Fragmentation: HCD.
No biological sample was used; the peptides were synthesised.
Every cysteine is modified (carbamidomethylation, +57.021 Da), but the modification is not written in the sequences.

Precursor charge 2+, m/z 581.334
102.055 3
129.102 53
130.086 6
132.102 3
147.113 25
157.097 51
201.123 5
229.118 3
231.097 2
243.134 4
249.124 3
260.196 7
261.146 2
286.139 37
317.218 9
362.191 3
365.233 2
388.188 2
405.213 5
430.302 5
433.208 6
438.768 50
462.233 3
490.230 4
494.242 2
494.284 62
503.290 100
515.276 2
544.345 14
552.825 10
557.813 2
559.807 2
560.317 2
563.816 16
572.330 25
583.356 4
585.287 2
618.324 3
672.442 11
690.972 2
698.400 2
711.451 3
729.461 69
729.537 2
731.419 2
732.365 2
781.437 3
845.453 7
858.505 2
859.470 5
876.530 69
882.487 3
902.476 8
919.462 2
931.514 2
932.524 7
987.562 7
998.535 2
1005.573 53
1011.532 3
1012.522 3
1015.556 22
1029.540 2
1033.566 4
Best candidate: GVEFGKNLGLK
P(correct): 99%
Mods: none
Elemental formula: C53H88N14O15
Calculated mass: 1160.6554 Da
Matched intensity: 89%
Bonds covered: 10 of 10
Order taken from the database: none
Ions assigned: 102.055 -> E immonium; 129.102 -> a2+; 130.086 -> y1-NH3+; 147.113 -> y1+; 157.097 -> b2+; 201.123 -> internal-VE-CO; 229.118 -> internal-VE; 260.196 -> y2+; 286.139 -> b3+; 317.218 -> y3+; 365.233 -> y7++; 405.213 -> a4+; 430.302 -> y4+; 433.208 -> b4+; 438.768 -> y8++; 462.233 -> a5+; 490.230 -> b5+; 494.284 -> y9-H2O++; 503.290 -> y9++; 544.345 -> y5+; 552.825 -> y10++; 572.330 -> p-H2O++; 618.324 -> b6+; 672.442 -> y6+; 729.461 -> y7+; 732.365 -> b7+; 845.453 -> b8+; 876.530 -> y8+; 902.476 -> b9+; 987.562 -> y9-H2O+; 998.535 -> b10-NH3+; 1005.573 -> y9+; 1015.556 -> b10+